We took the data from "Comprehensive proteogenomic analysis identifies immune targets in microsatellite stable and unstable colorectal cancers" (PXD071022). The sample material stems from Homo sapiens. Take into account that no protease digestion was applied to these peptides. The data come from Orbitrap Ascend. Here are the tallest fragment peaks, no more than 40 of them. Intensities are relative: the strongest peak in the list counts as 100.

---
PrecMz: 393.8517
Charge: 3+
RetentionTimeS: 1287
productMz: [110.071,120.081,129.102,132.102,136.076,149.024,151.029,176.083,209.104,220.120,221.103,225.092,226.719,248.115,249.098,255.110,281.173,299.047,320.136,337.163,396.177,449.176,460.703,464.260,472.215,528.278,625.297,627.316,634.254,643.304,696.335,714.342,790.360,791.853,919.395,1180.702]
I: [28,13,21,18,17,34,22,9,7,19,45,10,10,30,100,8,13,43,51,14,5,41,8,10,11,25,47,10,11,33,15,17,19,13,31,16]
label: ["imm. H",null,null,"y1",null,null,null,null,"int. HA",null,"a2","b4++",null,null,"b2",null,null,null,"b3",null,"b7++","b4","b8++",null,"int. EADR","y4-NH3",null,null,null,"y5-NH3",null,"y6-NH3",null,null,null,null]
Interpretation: [-17.0265]-QHAEADREQL 0.99
Mods: cyclisation to pyroglutamate on the N-terminus
Monoisotopic mass: 1178.5316 Da
Intensity explained: 48%
Bond coverage: 6 of 9
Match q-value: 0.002
Source protein: Ski oncogene (SKI, P12755)
Protein positions: 675-684
Species: Homo sapiens
Observed mass: 1178.533 Da
Order taken from the database: Q1-H2, A5-R7